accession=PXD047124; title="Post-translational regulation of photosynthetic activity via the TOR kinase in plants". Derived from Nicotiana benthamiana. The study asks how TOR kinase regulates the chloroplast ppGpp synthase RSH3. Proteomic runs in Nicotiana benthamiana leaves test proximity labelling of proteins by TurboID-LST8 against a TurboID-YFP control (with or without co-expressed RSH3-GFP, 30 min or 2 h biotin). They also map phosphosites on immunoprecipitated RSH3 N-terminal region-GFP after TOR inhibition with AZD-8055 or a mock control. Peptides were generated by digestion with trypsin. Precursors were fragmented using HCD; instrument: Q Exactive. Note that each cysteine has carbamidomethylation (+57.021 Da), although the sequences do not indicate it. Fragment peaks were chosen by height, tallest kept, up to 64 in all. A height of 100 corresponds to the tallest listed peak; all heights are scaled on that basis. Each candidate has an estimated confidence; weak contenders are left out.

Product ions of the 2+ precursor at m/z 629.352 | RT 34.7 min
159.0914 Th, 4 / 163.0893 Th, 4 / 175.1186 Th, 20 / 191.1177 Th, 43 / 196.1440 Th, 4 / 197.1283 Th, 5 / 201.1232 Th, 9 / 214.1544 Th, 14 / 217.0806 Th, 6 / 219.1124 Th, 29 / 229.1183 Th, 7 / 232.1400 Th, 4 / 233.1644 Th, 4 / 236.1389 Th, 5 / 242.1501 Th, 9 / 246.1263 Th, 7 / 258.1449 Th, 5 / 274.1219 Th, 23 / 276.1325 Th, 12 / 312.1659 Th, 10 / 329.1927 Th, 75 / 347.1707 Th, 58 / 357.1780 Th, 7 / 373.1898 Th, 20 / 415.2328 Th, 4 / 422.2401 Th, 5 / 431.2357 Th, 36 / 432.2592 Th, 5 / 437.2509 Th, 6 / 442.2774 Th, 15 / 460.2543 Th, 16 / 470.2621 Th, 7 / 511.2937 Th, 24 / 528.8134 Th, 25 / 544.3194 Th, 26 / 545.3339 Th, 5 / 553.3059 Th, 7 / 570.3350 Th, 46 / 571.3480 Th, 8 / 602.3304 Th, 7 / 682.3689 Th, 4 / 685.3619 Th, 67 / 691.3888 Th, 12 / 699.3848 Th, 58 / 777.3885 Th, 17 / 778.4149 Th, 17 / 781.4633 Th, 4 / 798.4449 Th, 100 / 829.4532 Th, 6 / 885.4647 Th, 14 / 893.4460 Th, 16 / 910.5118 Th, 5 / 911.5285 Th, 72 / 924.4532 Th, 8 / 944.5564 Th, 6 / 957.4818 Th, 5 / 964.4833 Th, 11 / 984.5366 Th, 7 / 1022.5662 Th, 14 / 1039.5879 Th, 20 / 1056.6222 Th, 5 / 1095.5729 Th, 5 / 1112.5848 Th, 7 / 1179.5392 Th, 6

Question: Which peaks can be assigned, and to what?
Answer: 175.1186: y1 +R, 232.1400: y2 +G, 329.1927: y3 +P, 442.2774: y4 +I, 570.3350: y5 +Q, 685.3619: y6 +D, 798.4449: y7 +L, 911.5285: y8 +I, 1039.5879: y9 +Q, 219.1124: b2 +AF, 347.1707: b3 +Q, 460.2543: b4 +I, 312.1659: y3-NH3, 553.3059: y5-NH3, 1022.5662: y9-NH3, 511.2937: y9-H2O 2+, 191.1177: a2, 432.2592: a4, 201.1232: internal-LD-CO, 214.1544: internal-QI-CO, 229.1183: internal-LD, 242.1501: internal-QI, 276.1325: internal-FQ, 357.1780: internal-LDQ, 470.2621: internal-QILD

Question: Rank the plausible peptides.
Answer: AFQILDQIPGR
Probability correct: 99%

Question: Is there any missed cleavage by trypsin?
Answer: None present.

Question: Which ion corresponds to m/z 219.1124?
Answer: That peak, m/z 219.1124, is b2: the first 2 residues (AF), charge 1+.

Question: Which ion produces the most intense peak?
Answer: m/z 798.4449 is identified as y7, representing the last 7 residues (LDQIPGR), charge 1+.

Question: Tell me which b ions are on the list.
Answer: b2, b3 and b4.